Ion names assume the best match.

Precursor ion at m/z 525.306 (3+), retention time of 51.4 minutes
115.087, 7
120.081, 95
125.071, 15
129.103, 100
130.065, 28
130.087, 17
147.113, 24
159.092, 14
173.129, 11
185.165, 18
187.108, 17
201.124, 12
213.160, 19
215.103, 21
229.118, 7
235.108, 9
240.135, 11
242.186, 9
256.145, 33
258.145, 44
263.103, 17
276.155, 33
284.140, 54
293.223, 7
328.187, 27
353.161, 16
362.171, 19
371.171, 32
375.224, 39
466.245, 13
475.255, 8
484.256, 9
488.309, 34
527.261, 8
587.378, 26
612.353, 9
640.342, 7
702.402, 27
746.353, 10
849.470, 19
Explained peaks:
y1	147.11
y2	276.16
y3	375.22
y4	488.31
y5	587.38
y6	702.40
y7	849.47
b2	242.19
b5	612.35
y1-H2O	129.10
y1-NH3	130.09
y2-H2O	258.15
int. SL-CO	173.13
int. VL-CO	185.17
int. DV-CO	187.11
int. SL	201.12
int. VL	213.16
int. DV	215.10
int. VE	229.12
int. FD-CO	235.11
int. PW-CO	256.15
int. FD	263.10
int. PW	284.14
int. DVL	328.19
int. PWS-H2O	353.16
int. FDV	362.17
int. PWS	371.17
int. LFDV	475.26
int. PWSL	484.26
int. PWSLFD	746.35
imm(F)	120.08
imm(W)	159.09
Proposed peptides: {"LKPWSLFDVLVEK": "secure, 99%"}
Modified residues: none | Elemental formula: C77H120N16O19 | Calculated mass: 1572.8916 Da | Share of listed intensity explained: 90% | Bond coverage: 9 of 12 | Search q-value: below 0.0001 | Protein match: SRSF protein kinase 2 (SRPK2, P78362) | Protein positions: 636-648 | Observed mass: 1572.896 Da | Residues the ladder does not order: L1-K2, P3-S5

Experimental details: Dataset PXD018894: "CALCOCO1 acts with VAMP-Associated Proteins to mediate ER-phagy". In terms of species, the sample is from Homo sapiens. Sample conditions: strain: Flp-In T-REx HEK293; material: cell lysate; genotype: stable expression of EGFP-CALCOCO1; treatment: bait: EGFP-CALCOCO1; extract: GFP immunoprecipitate. Protease: trypsin. Data were collected with HCD fragmentation on Q Exactive.